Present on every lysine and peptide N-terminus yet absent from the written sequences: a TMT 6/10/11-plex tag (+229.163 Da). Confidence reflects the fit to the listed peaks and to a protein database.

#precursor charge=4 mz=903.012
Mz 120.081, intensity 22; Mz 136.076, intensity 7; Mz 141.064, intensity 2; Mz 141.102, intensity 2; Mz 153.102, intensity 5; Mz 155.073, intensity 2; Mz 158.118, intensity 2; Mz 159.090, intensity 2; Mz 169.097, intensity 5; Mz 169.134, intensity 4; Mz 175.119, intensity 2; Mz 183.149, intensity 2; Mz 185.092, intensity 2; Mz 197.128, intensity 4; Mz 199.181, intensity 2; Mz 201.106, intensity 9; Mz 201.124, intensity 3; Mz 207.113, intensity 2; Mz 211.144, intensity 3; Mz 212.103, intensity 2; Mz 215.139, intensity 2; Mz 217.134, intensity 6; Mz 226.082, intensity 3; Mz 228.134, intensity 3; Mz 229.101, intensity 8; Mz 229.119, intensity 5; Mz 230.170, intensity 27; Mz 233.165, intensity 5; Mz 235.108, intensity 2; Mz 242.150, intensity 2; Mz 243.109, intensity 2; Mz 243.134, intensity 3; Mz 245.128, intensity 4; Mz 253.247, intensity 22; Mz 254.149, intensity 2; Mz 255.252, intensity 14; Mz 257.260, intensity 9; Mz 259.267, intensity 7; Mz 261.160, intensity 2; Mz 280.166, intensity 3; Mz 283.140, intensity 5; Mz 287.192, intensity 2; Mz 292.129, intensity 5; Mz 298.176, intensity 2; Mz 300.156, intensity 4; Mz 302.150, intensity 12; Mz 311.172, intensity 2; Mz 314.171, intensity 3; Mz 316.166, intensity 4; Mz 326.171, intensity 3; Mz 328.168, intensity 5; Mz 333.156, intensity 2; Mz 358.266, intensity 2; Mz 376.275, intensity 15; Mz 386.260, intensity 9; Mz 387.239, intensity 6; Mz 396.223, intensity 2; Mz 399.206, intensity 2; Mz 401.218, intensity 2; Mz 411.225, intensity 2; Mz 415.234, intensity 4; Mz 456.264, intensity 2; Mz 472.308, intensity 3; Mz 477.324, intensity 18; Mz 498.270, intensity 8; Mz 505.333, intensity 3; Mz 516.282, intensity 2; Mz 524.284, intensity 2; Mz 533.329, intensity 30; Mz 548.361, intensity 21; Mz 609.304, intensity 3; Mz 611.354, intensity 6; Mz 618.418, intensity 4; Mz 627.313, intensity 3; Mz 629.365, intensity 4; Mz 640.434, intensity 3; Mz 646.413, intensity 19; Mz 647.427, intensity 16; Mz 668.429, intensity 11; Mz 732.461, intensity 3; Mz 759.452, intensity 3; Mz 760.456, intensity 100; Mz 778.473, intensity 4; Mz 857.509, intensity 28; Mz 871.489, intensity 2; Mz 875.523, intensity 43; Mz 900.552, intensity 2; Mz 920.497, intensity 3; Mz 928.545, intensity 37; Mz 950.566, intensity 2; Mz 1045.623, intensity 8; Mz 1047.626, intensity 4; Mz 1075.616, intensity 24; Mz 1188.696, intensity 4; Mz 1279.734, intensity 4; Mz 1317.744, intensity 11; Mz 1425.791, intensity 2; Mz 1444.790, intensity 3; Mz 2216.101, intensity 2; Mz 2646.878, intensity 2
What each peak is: {"b5": 760.46, "y6": 875.52, "b7": 928.55, "b3": 533.33, "b6": 857.51, "tag ion": 230.17, "b8": 1075.62, "imm F": 120.08, "y3": 548.36, "b4": 646.41, "y2": 477.32, "y4": 647.43, "y1": 376.28, "int PFG": 302.15, "b10": 1317.74, "b2": 386.26, "int PM-CO": 201.11, "y8": 1045.62, "int PM": 229.10, "imm Y": 136.08, "int PF-CO": 217.13, "int PMV": 328.17, "int FI-CO": 233.17, "int NPA": 283.14, "int PA": 169.10, "int AYG": 292.13, "b9": 1188.70, "y5": 778.47, "int PFGL": 415.23, "a8": 1047.63, "y10": 1279.73, "int PF": 245.13, "a4": 618.42, "int PAF": 316.17, "int PFGLTL": 629.37, "int LT-H2O": 197.13, "int IEA": 314.17, "int IN": 228.13, "int IE": 243.13, "a3": 505.33, "a5": 732.46, "int LP": 211.14, "int INPA": 396.22, "int FI": 261.16, "int LT": 215.14, "int AY": 235.11, "int PA-CO": 141.10, "a2": 358.27, "int LP-CO": 183.15, "int PFGLT": 516.28, "b1": 287.19, "int GLPM": 399.21, "int NP": 212.10, "int AY-CO": 207.11, "a7": 900.55}
Sequence: GVFINPAFIEPFGLTLIEAAAYGLPMVATK - 99%
Modifications: only the fixed ones
Formula: C167[13C]8H272N34[15N]2O43S
Monoisotopic mass: 3608.0134 Da
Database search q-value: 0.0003
Protein: Sucrose-phosphate synthase (KIW84_041248, A0A9D4X7K4)
Position in protein: 576-605
Species: Pisum sativum
Observed mass: 3608.019 Da
Residues the ladder does not order: P11-A20, A21-Y22, G23-L24

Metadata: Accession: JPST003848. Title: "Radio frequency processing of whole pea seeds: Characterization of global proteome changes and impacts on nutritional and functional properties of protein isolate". The sample was obtained from Lathyrus oleraceus subsp. oleraceus. The sample: material: seed protein isolate. Proteolysis: trypsin. The mass spectrometer used for acquisition was Q Exactive.